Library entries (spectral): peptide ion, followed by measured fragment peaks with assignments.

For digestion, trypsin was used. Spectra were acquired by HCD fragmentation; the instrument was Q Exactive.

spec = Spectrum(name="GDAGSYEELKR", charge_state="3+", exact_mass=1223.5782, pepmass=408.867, data=[(86.096, 999, "Imm-L/I"), (91.054, 58), (96.941, 67), (101.071, 161), (102.055, 90, "Imm-E"), (110.071, 644), (112.087, 73, "Imm-R-NH3"), (115.086, 50), (120.081, 202), (123.014, 47), (127.050, 380), (129.102, 272), (130.087, 79), (136.076, 934, "Imm-Y"), (145.061, 160, "a2"), (147.112, 83), (159.076, 120), (173.056, 123, "b2"), (175.086, 77), (175.119, 643, "y1"), (183.976, 51), (185.165, 69), (201.125, 57), (214.928, 53), (223.108, 155), (223.155, 65), (235.107, 256), (249.159, 89), (251.103, 93), (251.149, 79), (260.196, 83), (270.647, 632), (290.146, 61), (293.109, 65), (303.211, 66, "y2"), (311.212, 53), (317.158, 93), (318.316, 58), (352.177, 96), (403.231, 257), (416.299, 88, "y3"), (419.229, 91, "y6^2"), (445.118, 174), (445.554, 140), (445.889, 165), (491.251, 70, "y8^2"), (496.252, 140), (501.025, 48), (540.287, 265), (545.339, 180, "y4"), (619.414, 66), (674.381, 190, "y5"), (703.350, 110), (705.370, 109), (1106.538, 59)])
Match confidence: 99%

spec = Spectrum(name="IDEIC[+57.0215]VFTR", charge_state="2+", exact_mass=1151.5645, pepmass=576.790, data=[(84.044, 81, "Imm-E-H2O"), (86.096, 999, "Imm-L/I"), (87.055, 49), (101.071, 62), (102.055, 71, "Imm-E"), (110.071, 56), (112.087, 36, "Imm-R-NH3"), (120.081, 84, "Imm-F"), (129.065, 37), (129.102, 54), (133.043, 67, "Imm-C(cam)"), (136.075, 53), (157.096, 22), (157.133, 22), (158.092, 31, "y1-NH3"), (159.093, 20), (171.075, 32), (175.119, 181, "y1"), (183.113, 129), (185.054, 20), (197.128, 32), (200.138, 20), (201.123, 199, "a2"), (211.107, 20, "b2-H2O"), (213.163, 21), (215.139, 87), (217.081, 52, "DE-CO internal"), (228.133, 20), (229.118, 338, "b2"), (232.111, 67, "C[+57.0215]V-CO internal"), (244.138, 20), (245.076, 135, "DE internal"), (255.145, 30), (259.139, 31, "y2-NH3"), (260.105, 60, "C[+57.0215]V internal"), (272.172, 64), (274.121, 35, "IC[+57.0215] internal"), (276.165, 56, "y2"), (282.179, 23), (285.101, 46), (299.133, 26), (330.166, 21, "a3"), (332.109, 21), (358.160, 142, "b3"), (398.185, 37), (406.208, 36, "y3-NH3"), (423.235, 127, "y3"), (443.929, 50), (444.259, 31), (444.568, 23), (444.743, 25), (444.916, 21), (445.276, 27), (445.732, 61), (445.893, 25), (446.119, 62), (516.287, 41), (522.303, 105, "y4"), (589.345, 35), (629.370, 38), (682.333, 282, "y5"), (795.415, 100, "y6"), (924.451, 62, "y7"), (1039.478, 65, "y8")])
Match confidence: 99%